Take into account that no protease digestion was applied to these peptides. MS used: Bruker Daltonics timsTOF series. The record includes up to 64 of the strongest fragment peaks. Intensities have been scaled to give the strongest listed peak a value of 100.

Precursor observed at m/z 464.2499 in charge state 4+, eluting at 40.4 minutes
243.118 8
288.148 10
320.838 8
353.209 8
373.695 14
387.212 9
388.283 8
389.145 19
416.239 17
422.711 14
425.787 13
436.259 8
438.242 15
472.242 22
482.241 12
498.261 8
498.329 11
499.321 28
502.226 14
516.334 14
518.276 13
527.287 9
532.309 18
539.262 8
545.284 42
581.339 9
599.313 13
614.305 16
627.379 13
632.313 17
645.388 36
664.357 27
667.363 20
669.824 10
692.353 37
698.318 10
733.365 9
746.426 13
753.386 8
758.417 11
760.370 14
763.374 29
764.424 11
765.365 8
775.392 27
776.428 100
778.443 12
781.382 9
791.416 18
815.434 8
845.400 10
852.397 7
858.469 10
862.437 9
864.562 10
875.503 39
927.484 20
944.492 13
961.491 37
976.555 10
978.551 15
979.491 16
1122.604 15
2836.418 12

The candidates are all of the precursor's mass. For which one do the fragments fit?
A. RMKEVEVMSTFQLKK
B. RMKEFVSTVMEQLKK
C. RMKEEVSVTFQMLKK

Option B: RMKEFVSTVMEQLKK. Matching the b and y ions to the spectrum gives 8 for A, 14 for B and 6 for C.

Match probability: 99%
Matched peaks:
* 388.283 = y3
* 516.334 = y4
* 645.388 = y5
* 776.428 = y6
* 875.503 = y7
* 438.242 = y7^2+
* 976.555 = y8
* 288.148 = b2
* 416.239 = b3
* 545.284 = b4
* 692.353 = b5
* 791.416 = b6
* 979.491 = b8
* 669.824 = b11^2+
* 498.329 = y4-18
* 499.321 = y4-17
* 627.379 = y5-18
* 758.417 = y6-18
* 858.469 = y7-17
* 775.392 = y13-17^2+
* 387.212 = b6-18^2+
* 961.491 = b8-18
* 781.382 = b13-18^2+
* 664.357 = a5
* 927.484 = precursor^2+
* 389.145 = internal MEQ
* 502.226 = internal MEQL